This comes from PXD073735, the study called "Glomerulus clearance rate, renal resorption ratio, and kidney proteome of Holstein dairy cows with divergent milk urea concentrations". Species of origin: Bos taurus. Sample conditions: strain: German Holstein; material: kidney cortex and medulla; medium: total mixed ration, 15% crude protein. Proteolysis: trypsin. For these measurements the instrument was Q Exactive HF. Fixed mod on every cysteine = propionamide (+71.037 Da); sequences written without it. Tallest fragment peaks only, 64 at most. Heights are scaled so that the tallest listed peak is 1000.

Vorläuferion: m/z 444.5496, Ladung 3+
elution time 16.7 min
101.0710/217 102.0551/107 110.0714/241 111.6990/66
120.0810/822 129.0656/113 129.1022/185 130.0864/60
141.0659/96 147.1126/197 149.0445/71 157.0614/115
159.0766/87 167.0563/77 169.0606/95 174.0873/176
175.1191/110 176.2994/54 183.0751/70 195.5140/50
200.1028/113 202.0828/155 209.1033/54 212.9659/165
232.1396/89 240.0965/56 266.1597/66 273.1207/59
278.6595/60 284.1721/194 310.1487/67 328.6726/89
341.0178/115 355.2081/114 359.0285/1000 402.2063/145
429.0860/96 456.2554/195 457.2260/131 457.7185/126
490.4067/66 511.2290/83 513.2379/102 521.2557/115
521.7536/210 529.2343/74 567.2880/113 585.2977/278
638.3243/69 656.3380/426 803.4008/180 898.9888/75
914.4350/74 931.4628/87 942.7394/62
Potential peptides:
1) NSAQQFAETAHK [0.99]
Molecular formula: C56H86N18O20
Calculated mass: 1330.6266 Da
Precursor mass error: +0.3 ppm
Share of listed intensity explained: 67%
Cleavages seen: 10 of 11
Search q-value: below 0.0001
Protein: Syntaxin-binding protein 6 (STXBP6, Q2YDL1)
Location: 192-203
Observed mass: 1330.627 Da
Residues whose order the peaks leave open: N1-S2
What each peak is: immonium Q at 101.0710, immonium E at 102.0551, immonium H at 110.0714, immonium F at 120.0810, y1-H2O at 129.1022, y1-NH3 at 130.0864, int(SA-H2O) at 141.0659, y1 at 147.1126, int(SA) at 159.0766, a2 at 174.0873, int(AQ) at 200.1028, b2 at 202.0828, int(AH) at 209.1033, y2-H2O at 266.1597, b3 at 273.1207, y2 at 284.1721, int(TAH) at 310.1487, y6²⁺ at 328.6726, y3 at 355.2081, y7²⁺ at 402.2063, y4 at 456.2554, y8-H2O²⁺ at 457.2260, y8-NH3²⁺ at 457.7185, b5-H2O at 511.2290, y9-H2O²⁺ at 521.2557, y9-NH3²⁺ at 521.7536, b5 at 529.2343, y5-H2O at 567.2880, y5 at 585.2977, y6-H2O at 638.3243, y6 at 656.3380, y7 at 803.4008, y8-NH3 at 914.4350, y8 at 931.4628